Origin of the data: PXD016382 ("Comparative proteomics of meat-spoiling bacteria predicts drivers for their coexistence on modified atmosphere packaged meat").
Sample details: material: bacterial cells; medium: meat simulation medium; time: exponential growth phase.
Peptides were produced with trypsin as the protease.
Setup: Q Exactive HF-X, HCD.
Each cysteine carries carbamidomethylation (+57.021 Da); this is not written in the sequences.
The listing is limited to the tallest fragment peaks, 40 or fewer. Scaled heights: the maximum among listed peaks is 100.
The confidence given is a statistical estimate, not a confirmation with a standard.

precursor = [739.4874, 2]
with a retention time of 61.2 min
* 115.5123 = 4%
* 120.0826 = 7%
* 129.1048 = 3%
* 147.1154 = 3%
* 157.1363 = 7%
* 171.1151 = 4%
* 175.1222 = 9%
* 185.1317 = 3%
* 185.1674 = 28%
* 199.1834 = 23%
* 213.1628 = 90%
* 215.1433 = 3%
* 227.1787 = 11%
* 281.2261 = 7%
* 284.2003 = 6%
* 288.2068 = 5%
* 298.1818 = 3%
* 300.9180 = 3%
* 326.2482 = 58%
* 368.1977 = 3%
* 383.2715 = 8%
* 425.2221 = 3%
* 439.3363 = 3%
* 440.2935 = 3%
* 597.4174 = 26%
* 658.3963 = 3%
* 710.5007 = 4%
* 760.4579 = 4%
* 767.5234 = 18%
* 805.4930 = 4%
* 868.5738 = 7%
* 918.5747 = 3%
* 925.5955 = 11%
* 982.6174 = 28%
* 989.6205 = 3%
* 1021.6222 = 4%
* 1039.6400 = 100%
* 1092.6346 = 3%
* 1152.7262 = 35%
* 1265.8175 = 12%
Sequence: IVIIGGGTGLPVILR
Estimated confidence: 99%
Mods: none
Explained intensity: 87%
Protein: Gluconeogenesis factor (mgfK, A0A291KGG2)
Species: Brochothrix thermosphacta
Neutral mass: 1476.960 Da
Annotated peaks: y1 at 175.1222 | y2 at 288.2068 | y5 at 597.4174 | y6 at 710.5007 | y7 at 767.5234 | y8 at 868.5738 | y9 at 925.5955 | y10 at 982.6174 | y11 at 1039.6400 | y12 at 1152.7262 | y13 at 1265.8175 | b2 at 213.1628 | b3 at 326.2482 | b4 at 439.3363 | y11-18 at 1021.6222 | a2 at 185.1674 | internal-IG at 171.1151 | internal-II-28 at 199.1834 | internal-II at 227.1787 | internal-IIG at 284.2003 | internal-VIIG at 383.2715